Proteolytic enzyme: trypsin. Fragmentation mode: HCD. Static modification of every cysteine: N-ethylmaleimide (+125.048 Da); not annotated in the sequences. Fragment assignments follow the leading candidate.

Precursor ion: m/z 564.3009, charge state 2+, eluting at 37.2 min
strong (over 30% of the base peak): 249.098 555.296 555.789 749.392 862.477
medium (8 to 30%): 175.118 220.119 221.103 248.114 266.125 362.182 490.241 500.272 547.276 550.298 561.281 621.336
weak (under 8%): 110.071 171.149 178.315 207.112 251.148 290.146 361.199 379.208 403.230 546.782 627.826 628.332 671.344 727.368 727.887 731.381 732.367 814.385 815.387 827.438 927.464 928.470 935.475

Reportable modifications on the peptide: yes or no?
No modification to report.

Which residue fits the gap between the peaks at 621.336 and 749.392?
Gap 128.056: glutamine (Q), residue mass 128.059.

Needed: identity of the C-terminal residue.
Arginine, R.

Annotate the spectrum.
{"y1 +R": 175.118, "y2 +D": 290.146, "y3 +I": 403.230, "y4 +F": 550.298, "y5 +A": 621.336, "y6 +Q": 749.392, "y7 +L": 862.477, "y8^2+ +H": 500.272, "b2 +QH": 266.125, "b3 +L": 379.208, "y6-H2O": 731.381, "y6-NH3": 732.367, "b2-H2O": 248.114, "b2-NH3": 249.098, "b3-H2O": 361.199, "b3-NH3": 362.182, "b4-NH3": 490.241, "b5-NH3": 561.281, "b8-H2O": 935.475, "parent-H2O^2+": 555.296, "parent-NH3^2+": 555.789, "internal HL": 251.148, "imm H": 110.071}

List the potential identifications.
QHLQAFIDR
Probability correct: 99%
Lower-ranked matches: none

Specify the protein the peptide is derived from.
Regulation oftranslational elongation-related protein (Rt10032_c17g5927, A0A511KNF5, Rhodotorula toruloides), residues 477 to 485; the same sequence is also encoded elsewhere (other genes: 2).

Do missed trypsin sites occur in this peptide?
Missed sites: 0.